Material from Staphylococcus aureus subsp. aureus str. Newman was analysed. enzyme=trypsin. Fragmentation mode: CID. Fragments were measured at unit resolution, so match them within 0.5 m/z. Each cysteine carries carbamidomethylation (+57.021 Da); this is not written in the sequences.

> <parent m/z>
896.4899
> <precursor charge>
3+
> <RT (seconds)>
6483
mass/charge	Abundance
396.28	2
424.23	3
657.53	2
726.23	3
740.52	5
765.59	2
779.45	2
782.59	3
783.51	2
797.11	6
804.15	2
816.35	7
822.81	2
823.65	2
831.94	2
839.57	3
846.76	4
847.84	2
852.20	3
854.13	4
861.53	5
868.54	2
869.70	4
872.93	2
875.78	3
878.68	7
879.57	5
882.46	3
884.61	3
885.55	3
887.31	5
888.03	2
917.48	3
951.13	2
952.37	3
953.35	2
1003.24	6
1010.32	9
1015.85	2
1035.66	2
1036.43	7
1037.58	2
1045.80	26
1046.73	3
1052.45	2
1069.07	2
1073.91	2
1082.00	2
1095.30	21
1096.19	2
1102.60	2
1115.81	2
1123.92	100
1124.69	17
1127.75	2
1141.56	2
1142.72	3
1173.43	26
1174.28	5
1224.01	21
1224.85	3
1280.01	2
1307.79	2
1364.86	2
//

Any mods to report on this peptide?
No.

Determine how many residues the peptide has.
Peptide length = 25 residues.

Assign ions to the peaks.
m/z 740.52: y12(2+)
m/z 797.11: y13(2+) +L
m/z 1010.32: y17(2+)
m/z 1045.80: y18(2+) +A
m/z 1095.30: y19(2+) +V
m/z 1123.92: y20(2+) +G
m/z 1173.43: y21(2+) +V
m/z 1224.01: y22(2+) +T
m/z 396.28: y3-NH3
m/z 424.23: b5-H2O

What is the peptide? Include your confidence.
AGITVGVADIVVLPDKQQILDEHEK (0.99)